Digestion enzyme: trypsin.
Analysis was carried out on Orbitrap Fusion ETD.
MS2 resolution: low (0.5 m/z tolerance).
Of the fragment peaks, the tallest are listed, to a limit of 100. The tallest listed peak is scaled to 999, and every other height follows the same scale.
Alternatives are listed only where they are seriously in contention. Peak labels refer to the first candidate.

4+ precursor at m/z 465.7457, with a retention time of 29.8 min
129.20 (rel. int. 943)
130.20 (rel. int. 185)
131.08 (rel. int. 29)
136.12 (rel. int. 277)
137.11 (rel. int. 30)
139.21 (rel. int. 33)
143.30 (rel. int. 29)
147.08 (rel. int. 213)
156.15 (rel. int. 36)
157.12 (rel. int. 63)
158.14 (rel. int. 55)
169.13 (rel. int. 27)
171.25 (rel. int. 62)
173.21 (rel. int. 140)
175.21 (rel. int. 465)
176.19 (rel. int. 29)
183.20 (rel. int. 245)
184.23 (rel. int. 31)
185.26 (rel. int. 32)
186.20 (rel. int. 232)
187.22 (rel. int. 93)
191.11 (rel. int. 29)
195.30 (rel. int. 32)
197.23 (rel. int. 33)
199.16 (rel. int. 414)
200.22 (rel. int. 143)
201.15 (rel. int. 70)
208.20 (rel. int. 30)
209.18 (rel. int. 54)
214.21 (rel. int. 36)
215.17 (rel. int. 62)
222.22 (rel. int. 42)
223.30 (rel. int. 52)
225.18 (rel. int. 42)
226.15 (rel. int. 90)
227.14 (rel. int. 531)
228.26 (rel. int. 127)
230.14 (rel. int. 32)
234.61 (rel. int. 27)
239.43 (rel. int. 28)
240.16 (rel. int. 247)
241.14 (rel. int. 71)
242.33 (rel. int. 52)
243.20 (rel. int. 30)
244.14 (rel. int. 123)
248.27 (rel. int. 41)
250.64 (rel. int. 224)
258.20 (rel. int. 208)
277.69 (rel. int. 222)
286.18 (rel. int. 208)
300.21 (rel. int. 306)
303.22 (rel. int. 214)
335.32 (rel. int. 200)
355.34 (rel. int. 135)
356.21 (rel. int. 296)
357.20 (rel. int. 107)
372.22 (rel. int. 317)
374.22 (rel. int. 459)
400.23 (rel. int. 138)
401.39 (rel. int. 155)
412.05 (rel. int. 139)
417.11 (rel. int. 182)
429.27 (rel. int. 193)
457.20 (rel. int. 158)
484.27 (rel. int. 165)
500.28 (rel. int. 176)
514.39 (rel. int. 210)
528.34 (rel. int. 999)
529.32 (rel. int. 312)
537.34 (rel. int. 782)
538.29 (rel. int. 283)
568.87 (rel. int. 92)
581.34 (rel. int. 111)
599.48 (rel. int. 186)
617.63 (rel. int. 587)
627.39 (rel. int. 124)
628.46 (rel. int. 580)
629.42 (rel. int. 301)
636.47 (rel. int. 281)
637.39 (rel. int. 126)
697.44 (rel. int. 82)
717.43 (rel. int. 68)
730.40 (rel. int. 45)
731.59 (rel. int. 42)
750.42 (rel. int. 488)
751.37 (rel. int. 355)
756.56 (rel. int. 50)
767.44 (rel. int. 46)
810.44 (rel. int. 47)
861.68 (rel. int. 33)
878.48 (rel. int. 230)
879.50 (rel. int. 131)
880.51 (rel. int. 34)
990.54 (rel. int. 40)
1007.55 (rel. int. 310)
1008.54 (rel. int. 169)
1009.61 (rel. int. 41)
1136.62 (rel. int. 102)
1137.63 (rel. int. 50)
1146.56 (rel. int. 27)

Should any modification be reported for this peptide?
No.

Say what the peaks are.
y1 at 175.21, y2 at 303.22, y3 at 374.22, y4 at 537.34, y5 at 636.47, y6 at 750.42, y7 at 878.48, y8 at 1007.55, y9 at 1136.62, y9++ at 568.87, y10++ at 617.63, b4 at 372.22, b5 at 429.27, b5++ at 215.17, b6 at 528.34, b7 at 627.39, y1-H2O at 157.12, y2-NH3 at 286.18, y3-H2O at 356.21, y8-NH3 at 990.54, b3-NH3 at 240.16, a6 at 500.28, b2 or b3++ at 129.20, Y immonium at 136.12, b6 isotope at 529.32, y4 isotope at 538.29, y5 isotope at 637.39, y7 isotope at 879.50, y8 isotope at 1008.54, y9 isotope at 1137.63

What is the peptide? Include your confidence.
AGKDGVVPEEKNVYAQR, 99%

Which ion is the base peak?
The ion b6 accounts for m/z 528.34: the first 6 residues (AGKDGV), charge 1+.

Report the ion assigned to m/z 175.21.
The ion observed at m/z 175.21 is y1. It represents the last residue (R), charge 1+.